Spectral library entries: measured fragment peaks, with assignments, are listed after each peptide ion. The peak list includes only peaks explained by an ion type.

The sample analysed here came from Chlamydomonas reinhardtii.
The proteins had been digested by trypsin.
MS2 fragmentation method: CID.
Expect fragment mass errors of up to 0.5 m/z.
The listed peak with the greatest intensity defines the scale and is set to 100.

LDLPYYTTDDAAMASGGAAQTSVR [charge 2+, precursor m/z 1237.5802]
846.48  52 = y(9);
933.52  90 = y(10);
1004.61  100 = y(11);
1067.17  90 = y(21)(2+);
1123.61  54 = y(22)(2+);
1135.66  85 = y(12);
1136.56  29 = y(12) 13C;
1197.63  28 = b(10);
1206.80  62 = y(13);
1207.85  24 = y(13) 13C;
1277.78  50 = y(14);
1392.68  35 = y(15);
1470.80  45 = b(13);
1507.74  41 = y(16);
1541.68  47 = b(14);
1608.79  37 = y(17);
1709.82  43 = y(18);
1872.82  26 = y(19)
Confidence: very strong, 99%